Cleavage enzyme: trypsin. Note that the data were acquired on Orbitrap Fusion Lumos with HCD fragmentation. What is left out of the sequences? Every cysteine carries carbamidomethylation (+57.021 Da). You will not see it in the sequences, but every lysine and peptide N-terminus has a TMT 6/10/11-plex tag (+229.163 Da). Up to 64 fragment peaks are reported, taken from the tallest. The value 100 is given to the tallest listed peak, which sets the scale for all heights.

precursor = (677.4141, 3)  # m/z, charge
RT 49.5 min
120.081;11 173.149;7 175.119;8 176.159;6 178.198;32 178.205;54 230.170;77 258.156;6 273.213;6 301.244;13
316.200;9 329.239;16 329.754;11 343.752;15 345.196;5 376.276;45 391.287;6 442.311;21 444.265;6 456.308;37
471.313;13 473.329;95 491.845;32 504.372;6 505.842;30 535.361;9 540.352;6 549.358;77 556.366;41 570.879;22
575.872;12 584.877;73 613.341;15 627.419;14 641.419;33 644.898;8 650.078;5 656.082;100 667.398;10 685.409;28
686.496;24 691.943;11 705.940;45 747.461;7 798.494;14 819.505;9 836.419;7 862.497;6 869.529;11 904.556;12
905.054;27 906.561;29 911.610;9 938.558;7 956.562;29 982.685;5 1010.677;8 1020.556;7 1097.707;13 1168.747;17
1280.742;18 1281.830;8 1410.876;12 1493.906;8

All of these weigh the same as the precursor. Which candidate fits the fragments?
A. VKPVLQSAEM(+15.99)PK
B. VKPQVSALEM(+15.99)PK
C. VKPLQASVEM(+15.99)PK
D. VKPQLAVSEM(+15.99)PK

B (VKPQVSALEM(+15.99)PK). b and y ions with a match: 9 for A, 19 for B, 9 for C and 11 for D.

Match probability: 99%
Marked peaks: 230.170: whole tag, 301.244: a1, 329.239: b1, 343.752: b2^2+, 376.276: y1, 456.308: b4^2+, 473.329: y2, 505.842: b5^2+, 540.352: b6-H2O^2+, 549.358: b6^2+, 556.366: y3-CH4SO, 575.872: b7-H2O^2+, 584.877: b7^2+, 641.419: b8^2+, 656.082: p-CH4SO^3+, 685.409: y4-CH4SO, 686.496: b2, 705.940: b9^2+, 798.494: y5-CH4SO, 862.497: y5, 869.529: y6-CH4SO, 911.610: b4, 956.562: y7-CH4SO, 982.685: a5, 1010.677: b5, 1020.556: y7, 1097.707: b6, 1168.747: b7, 1280.742: y10-CH4SO, 1281.830: b8, 1410.876: b9, 1493.906: b10-CH4SO